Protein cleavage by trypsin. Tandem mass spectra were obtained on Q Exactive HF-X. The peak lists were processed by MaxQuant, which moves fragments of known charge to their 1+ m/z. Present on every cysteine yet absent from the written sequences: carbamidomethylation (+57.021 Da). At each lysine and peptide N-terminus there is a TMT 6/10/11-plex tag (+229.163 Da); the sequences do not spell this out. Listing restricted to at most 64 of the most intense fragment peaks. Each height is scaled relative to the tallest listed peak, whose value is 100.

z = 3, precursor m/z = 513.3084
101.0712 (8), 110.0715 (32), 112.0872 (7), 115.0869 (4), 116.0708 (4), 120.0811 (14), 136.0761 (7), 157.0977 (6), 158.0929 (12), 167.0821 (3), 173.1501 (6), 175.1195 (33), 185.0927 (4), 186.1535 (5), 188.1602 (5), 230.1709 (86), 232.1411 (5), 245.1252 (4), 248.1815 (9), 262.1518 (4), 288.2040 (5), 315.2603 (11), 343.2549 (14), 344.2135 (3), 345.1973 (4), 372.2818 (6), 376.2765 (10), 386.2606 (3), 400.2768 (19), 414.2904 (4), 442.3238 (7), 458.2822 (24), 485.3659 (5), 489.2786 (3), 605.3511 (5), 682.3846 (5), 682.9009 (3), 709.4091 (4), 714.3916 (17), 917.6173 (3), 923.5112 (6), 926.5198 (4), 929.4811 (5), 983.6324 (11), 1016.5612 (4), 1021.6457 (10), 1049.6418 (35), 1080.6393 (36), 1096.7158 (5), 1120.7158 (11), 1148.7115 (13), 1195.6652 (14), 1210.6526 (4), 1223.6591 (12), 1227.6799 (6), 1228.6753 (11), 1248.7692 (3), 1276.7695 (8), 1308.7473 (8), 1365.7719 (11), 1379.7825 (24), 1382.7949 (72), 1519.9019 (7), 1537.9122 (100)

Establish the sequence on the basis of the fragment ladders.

Converting the precursor at m/z 513.3084 (3+) to neutral mass gives 1536.903 Da.

From the C-terminus, the y series, with water plus one proton (19.018) as its origin:
y1 175.1195: +156.1017 = R
y2 262.1518: +87.0323 = S
y4 489.2786: +227.1268 = a gap consistent with A + R, or L/I + N, or Q + V
y(n) 1080.6393: +591.3607 = residues left unassigned
y(n) 1195.6652: +115.0259 = D
How far from the last y ion to MH+? 342.25 = L/I with the terminal +229.16

b ladder, starting at 1.007 for a proton, read from the N-terminus:
b1 343.2549: +342.2476 = L/I with the terminal +229.16
b2 458.2822: +115.0273 = D
b3 605.3511: +147.0689 = F
b5 1049.6418: +444.2907 = a gap consistent with K(+229.16) + S
b6 1148.7115: +99.0697 = V
b7 1276.7695: +128.0580 = Q
What is left from the last b ion to MH+ less water: 243.13 = a gap consistent with R + S

Sequence with mass gaps: LDF<gap 444.2907>VQSR. Leu and Ile weigh the same, so both are written L.

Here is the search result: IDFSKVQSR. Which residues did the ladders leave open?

444.2907: SK[+229.1629], 444.290 by calculation
The whole peptide comes to 1536.903 Da, against 1536.903 measured.

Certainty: very high
Ions assigned: {"101.0712": "immonium Q", "112.0872": "immonium R-NH3", "120.0811": "immonium F", "158.0929": "y1-NH3+", "175.1195": "y1+", "230.1709": "intact tag", "245.1252": "y2-NH3+", "262.1518": "y2+", "315.2603": "a1+", "343.2549": "b1+", "458.2822": "b2+", "489.2786": "y4+", "605.3511": "b3+", "1021.6457": "a5+", "1049.6418": "b5+", "1080.6393": "y7+", "1120.7158": "a6+", "1148.7115": "b6+", "1195.6652": "y8+", "1248.7692": "a7+", "1276.7695": "b7+", "1537.9122": "prec+"}